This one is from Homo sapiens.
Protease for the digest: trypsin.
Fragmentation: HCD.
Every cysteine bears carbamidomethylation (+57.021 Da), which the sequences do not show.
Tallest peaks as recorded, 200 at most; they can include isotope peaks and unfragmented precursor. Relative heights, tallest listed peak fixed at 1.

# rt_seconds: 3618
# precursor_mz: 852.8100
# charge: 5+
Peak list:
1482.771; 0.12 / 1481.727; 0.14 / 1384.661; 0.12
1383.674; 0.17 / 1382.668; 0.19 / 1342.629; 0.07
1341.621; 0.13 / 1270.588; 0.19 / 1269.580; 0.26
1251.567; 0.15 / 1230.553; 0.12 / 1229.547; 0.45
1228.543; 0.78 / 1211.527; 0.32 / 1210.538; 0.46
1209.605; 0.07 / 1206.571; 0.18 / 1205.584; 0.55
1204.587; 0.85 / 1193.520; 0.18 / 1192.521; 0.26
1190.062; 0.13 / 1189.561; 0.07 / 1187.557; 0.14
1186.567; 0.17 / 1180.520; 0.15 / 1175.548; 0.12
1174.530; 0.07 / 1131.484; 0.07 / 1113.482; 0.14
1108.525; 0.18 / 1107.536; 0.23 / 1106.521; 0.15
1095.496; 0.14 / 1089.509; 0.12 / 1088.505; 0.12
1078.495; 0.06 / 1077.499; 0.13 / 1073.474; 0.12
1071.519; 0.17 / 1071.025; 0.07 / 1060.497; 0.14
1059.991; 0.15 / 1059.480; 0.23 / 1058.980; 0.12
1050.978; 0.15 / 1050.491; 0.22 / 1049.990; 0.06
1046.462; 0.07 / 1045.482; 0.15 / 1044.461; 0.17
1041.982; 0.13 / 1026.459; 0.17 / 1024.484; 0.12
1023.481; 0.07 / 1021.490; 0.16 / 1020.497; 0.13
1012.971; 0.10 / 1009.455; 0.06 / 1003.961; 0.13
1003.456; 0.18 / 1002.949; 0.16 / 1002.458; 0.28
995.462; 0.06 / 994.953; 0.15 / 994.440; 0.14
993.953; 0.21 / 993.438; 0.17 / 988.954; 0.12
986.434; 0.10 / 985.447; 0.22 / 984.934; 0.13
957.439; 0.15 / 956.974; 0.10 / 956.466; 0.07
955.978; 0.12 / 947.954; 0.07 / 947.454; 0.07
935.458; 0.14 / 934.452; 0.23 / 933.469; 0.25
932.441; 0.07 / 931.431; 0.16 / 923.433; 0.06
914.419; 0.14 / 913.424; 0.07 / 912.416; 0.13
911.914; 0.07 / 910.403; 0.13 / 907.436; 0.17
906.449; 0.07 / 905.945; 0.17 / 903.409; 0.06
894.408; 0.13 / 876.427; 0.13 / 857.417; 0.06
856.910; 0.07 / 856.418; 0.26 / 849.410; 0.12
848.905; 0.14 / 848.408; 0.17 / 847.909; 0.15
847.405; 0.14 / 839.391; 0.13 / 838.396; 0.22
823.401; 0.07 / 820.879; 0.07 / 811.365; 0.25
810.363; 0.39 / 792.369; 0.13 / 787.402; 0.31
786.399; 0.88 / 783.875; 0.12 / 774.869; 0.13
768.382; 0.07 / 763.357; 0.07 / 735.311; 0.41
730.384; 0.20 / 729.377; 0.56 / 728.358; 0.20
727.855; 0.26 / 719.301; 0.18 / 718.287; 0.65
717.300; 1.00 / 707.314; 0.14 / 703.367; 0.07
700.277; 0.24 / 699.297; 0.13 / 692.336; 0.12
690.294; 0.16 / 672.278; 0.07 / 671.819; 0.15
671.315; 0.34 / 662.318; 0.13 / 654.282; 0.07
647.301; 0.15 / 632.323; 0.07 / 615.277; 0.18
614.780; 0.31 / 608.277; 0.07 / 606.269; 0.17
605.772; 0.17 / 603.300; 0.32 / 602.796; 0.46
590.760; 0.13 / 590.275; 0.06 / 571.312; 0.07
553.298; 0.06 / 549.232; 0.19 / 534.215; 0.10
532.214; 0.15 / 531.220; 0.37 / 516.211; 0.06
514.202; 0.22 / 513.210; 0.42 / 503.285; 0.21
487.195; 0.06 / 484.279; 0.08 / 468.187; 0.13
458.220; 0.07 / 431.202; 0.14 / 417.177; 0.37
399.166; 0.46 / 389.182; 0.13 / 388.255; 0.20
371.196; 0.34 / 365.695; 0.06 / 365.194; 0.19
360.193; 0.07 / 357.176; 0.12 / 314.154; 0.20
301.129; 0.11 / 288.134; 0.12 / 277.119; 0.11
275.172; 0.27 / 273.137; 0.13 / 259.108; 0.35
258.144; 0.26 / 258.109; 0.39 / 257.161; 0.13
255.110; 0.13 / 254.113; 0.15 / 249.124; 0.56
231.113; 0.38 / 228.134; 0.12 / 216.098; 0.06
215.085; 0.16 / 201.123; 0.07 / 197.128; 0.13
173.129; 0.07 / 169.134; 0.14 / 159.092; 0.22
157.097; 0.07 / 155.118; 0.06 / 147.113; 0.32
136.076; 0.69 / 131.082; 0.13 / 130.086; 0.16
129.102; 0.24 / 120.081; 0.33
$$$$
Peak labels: y1 (147.113), y2 (275.172), y3 (388.255), y4 (503.285), y5 (632.323), y6 (729.377), y6^2 (365.194), y7 (786.399), y8 (933.469), y9 (1020.497), y10 (1107.536), y11 (1204.587), y11^2 (602.796), b2 (277.119), b5 (549.232), b6 (735.311), b8 (931.431), y1-H2O (129.102), y1-NH3 (130.086), y2-H2O (257.161), y2-NH3 (258.144), y7-H2O (768.382), y11-H2O (1186.567), b2-H2O (259.108), b4-H2O (417.177), b5-H2O (531.220), b6-H2O (717.300), b6-NH3 (718.287), a2 (249.124), a6 (707.314), internal PV-CO (169.134), internal TV-CO (173.129), internal PV (197.128), internal TV (201.123), internal TN (216.098), internal VQ (228.134), internal QE (258.109), internal NW-CO (273.137), internal NW (301.129), internal VQE (357.176), internal PVY (360.193), internal QEL (371.196), internal SFGP (389.182), internal QELL (484.279), internal PDGTYI (647.301), Imm-F (120.081), Imm-Y (136.076), Imm-W (159.092), y6^2+i (365.695), y11^2+i (603.300), y6+i (730.384), y7+i (787.402), b8+i (932.441), y11+i (1205.584)
Candidate: EFGTNWPVYMTK[+42.0106]PDGTYIVMTVQELLPSSFGPEDLQK
Reliability: fairly high, 90%
Other contenders: none
PTMs: acetylation on K12
Precursor error: -8.1 ppm
Bonds covered: 15 of 36
Organism: Homo sapiens